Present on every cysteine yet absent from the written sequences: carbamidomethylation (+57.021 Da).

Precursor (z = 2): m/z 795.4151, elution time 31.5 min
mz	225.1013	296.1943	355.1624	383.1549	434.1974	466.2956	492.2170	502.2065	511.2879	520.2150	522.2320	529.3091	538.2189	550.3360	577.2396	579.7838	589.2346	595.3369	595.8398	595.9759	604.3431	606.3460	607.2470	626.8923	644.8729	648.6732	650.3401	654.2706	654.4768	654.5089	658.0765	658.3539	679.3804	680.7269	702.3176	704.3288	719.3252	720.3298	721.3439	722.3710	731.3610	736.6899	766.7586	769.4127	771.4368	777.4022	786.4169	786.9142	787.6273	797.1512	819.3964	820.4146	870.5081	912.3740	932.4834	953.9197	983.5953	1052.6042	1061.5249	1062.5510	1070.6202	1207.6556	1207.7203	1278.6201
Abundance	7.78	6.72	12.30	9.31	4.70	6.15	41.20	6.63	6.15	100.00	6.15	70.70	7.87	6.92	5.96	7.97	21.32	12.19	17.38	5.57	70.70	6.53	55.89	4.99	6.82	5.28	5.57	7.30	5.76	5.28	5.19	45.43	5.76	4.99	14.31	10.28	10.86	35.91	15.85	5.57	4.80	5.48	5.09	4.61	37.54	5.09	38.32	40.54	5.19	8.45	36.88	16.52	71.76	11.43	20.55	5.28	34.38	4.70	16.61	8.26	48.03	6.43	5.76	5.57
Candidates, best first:
- EN(-nh3)GVHSLVIEPVSAR (confidence 70%)
- something unlisted (confidence 30%)
Observed mass: 1588.816 Da
Fragment ions:
529.3091: y5
658.3539: y6
771.4368: y7
870.5081: y8
983.5953: y9
1070.6202: y10
604.3431: y11 2+
383.1549: b4
520.2150: b5
607.2470: b6
720.3298: b7
819.3964: b8
932.4834: b9
1061.5249: b10
1052.6042: y10-H2O
595.3369: y11-H2O 2+
644.8729: y12-H2O 2+
502.2065: b5-H2O
589.2346: b6-H2O
702.3176: b7-H2O
355.1624: a4
492.2170: a5
786.4169: p-H2O 2+
595.8398: y11-H2O 2+ isotope
786.9142: p-H2O 2+ isotope

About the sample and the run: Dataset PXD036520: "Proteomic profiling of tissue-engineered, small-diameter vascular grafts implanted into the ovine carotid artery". The material is from Ovis aries. Peptides were produced with trypsin as the protease. The data come from timsTOF Pro.